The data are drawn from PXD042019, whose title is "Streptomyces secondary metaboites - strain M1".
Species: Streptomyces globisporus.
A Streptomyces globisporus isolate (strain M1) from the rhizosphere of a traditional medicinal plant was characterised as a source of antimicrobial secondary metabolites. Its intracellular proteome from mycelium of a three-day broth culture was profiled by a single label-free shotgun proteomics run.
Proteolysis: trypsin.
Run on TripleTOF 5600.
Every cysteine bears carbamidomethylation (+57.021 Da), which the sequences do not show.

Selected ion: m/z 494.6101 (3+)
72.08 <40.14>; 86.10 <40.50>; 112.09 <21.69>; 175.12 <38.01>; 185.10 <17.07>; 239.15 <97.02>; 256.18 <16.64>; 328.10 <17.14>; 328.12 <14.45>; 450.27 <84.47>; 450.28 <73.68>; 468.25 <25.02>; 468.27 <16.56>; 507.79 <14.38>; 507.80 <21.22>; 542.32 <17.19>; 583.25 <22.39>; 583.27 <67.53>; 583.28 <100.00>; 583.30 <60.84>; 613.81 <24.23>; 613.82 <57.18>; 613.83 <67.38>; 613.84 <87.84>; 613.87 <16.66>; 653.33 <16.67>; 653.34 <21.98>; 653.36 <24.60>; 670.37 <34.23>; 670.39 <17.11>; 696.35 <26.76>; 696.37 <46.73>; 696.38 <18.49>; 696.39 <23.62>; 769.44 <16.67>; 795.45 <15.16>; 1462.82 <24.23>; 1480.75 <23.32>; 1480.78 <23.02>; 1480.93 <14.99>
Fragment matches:
y1 +R 175.12
y7++ 450.27
y8++ +D 507.79
y10++ +PD 613.83
b4 468.25
b5 +D 583.28
b6 +I 696.37
b7 +V 795.45
y5-NH3 670.37
y6-NH3 769.44
b2-NH3 239.15
internal PDD 328.12
immonium V 72.08
immonium L/I 86.10
Assignment: VRPDDIVQVRER (0.99)
PTMs: none
Molecular formula: C62H108N22O20
Precursor mass error: -1.7 ppm
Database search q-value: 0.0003
Protein's organism: Streptomyces globisporus